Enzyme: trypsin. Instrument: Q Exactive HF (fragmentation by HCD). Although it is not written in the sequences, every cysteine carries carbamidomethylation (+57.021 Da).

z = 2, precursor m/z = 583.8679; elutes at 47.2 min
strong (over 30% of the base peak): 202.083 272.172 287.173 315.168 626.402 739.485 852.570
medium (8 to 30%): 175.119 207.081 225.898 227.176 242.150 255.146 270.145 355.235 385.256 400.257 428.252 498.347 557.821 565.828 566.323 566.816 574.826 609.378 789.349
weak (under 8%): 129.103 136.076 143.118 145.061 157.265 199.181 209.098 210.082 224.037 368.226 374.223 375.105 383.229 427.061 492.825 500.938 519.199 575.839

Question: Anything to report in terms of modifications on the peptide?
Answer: No reportable modification.

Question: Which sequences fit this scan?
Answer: {"SGGLLIQLLPR": "99%"}

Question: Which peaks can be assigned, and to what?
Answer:
ion	m/z
b2	145.061
y1	175.119
internal-LL-CO	199.181
b3	202.083
internal-LL	227.176
internal-IQ	242.150
y2-NH3	255.146
y2	272.172
a4	287.173
b4	315.168
internal-LIQ	355.235
y3-NH3	368.226
y3	385.256
a5	400.257
b5	428.252
y5-NH3	609.378
y5	626.402
y6	739.485
y7	852.570

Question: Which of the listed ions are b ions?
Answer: b2, b3, b4 and b5.

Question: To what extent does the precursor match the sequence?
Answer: Theoretical m/z 583.8664; mass error +2.5 ppm.